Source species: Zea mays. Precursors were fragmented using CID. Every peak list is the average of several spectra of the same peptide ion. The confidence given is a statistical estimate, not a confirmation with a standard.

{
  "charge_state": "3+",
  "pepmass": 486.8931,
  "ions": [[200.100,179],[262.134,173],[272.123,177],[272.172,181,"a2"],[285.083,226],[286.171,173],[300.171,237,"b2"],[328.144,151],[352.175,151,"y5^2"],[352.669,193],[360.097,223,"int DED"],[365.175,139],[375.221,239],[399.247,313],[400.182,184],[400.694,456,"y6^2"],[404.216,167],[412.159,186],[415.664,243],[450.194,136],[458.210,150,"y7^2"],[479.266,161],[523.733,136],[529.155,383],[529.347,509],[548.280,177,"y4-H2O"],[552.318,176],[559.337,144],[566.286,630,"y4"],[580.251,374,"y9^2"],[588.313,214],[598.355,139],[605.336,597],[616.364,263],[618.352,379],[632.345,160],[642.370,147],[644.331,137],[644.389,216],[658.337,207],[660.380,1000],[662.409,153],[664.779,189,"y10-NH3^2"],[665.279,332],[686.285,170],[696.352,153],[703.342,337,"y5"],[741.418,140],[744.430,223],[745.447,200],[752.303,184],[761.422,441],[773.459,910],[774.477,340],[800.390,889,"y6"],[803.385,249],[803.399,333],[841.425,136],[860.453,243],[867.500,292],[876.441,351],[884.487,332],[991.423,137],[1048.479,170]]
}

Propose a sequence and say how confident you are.
LWDEDPHEYVR
Est. probability: 0.99

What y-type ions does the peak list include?
y4, y5, y6, y7 and y9.

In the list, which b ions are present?
b2.

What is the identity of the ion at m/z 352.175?
mz=352.175; ion=y5^2; description=the last 5 residues (HEYVR), charge 2+